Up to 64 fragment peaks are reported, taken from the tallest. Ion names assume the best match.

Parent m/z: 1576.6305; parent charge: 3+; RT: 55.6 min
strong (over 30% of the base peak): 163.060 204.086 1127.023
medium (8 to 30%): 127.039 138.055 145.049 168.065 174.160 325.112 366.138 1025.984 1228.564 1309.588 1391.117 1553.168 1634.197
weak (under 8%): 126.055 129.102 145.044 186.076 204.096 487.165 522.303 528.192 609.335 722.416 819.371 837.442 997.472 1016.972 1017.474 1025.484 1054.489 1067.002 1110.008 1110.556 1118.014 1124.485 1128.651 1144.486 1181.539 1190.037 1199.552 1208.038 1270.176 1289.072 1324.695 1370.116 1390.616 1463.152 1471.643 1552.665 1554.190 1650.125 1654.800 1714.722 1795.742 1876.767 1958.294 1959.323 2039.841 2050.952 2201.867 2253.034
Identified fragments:
522.30	y4
609.34	y5
722.42	y6
837.44	y7
997.47	y8
1110.56	y9
1324.70	y11
1654.80	y14
138.06	HexNAc fragment
168.07	HexNAc-2H2O
186.08	HexNAc-H2O
204.09	HexNAc
366.14	HexHexNAc
528.19	Hex2HexNAc
819.37	Y2+++
1025.48	Y0++
1127.02	Y1++
1228.56	Y2++
1309.59	Y3++
1390.62	Y4++
1471.64	Y5++
2253.03	Y1
1025.98	Y0++ isotope
1391.12	Y4++ isotope
Potential peptides:
- GSNHSDQTIIC[+57.0215]DLSFVTR plus an N-glycan near 2677 Da; its composition is open, taking the precursor as the M+1 isotope peak (confidence 90%)
Precursor neutral mass: 4726.870 Da

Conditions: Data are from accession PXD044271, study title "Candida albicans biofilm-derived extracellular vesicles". The analysed material came from Candida albicans. Recorded for this sample: strain: SC5314; material: biofilm-derived extracellular vesicles; medium: RPMI 1640 with HEPES; time: 48 h biofilm growth. The proteins were cleaved with trypsin. Acquired on Q Exactive HF.